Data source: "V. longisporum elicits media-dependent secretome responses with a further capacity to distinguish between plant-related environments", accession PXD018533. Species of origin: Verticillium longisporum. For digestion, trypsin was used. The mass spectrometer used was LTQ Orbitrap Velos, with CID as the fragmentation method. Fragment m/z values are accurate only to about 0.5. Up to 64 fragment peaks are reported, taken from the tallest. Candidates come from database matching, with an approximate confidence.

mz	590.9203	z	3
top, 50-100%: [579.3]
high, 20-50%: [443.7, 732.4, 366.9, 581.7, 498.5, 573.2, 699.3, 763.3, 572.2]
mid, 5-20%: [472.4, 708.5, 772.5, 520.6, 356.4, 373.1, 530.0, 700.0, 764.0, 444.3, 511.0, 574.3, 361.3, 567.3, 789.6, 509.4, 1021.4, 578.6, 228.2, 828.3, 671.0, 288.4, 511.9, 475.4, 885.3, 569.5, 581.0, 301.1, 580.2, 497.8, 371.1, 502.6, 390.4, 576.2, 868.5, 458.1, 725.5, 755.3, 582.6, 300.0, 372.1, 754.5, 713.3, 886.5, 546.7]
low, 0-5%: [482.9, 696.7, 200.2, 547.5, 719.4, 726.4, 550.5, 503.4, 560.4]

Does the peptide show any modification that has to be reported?
Yes, list carbamidomethylation on C13.

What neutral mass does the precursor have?
A neutral mass of 1769.739 Da follows from (m/z − 1.00728) × 3.

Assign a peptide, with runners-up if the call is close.
NLQGGNEDGPGPC(cam)NGER
P(correct): 0.99

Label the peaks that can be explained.
361.3 → y3
475.4 → y4
732.4 → y6
366.9 → y6^2
789.6 → y7
472.4 → y9^2
530.0 → y10^2
708.5 → y14^2
228.2 → b2
356.4 → b3
713.3 → b7
828.3 → b8
520.6 → b11^2
567.3 → b6-17
200.2 → a2
772.5 → y15^2 or y7-17

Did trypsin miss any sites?
No, none.